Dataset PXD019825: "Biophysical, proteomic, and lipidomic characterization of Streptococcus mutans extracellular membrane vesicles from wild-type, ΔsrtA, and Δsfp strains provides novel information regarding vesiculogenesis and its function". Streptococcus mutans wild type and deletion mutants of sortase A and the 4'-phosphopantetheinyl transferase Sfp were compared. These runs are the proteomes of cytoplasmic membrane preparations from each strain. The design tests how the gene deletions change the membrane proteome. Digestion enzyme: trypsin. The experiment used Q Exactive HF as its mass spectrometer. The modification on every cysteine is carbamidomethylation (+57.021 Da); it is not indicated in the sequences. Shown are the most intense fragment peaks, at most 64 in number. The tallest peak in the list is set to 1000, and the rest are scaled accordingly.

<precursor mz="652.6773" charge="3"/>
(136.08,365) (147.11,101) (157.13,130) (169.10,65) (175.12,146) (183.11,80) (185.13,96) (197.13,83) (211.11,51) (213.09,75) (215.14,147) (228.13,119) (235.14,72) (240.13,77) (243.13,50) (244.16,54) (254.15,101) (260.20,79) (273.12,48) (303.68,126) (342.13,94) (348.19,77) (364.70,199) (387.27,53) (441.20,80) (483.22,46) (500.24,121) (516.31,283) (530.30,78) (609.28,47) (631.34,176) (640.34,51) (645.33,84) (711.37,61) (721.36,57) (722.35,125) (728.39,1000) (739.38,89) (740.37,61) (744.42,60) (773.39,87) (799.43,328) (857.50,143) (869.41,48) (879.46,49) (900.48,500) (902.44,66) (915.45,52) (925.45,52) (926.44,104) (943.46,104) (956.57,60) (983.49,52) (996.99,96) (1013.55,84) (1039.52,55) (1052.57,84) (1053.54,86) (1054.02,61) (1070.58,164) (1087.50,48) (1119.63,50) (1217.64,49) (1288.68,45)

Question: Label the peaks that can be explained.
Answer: 175.12 y1 +R, 387.27 y3 +VI, 516.31 y4 +E, 631.34 y5 +D, 728.39 y6 +P, 364.70 y6(2+), 799.43 y7 +A, 900.48 y8 +T, 1013.55 y9 +L, 1070.58 y10 +G, 1217.64 y11 +F, 1288.68 y12 +A, 228.13 b2 +LN, 500.24 b5 +TGN, 739.38 b8 +PAA, 943.46 b10 +FG, 711.37 y6-NH3, 1052.57 y10-H2O, 1053.54 y10-NH3, 211.11 b2-NH3, 483.22 b5-NH3, 721.36 b8-H2O, 722.35 b8-NH3, 869.41 b9-NH3, 925.45 b10-H2O, 926.44 b10-NH3, 1039.52 b11-NH3, 169.10 internal-PA, 197.13 internal-LT-H2O, 213.09 internal-PD, 215.14 internal-LT, 240.13 internal-PAA, 273.12 internal-NTG, 342.13 internal-PDE, 441.20 internal-PDEV

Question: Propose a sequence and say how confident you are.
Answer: LNTGNPAAFGLTAPDEVIR
Conf.: 0.99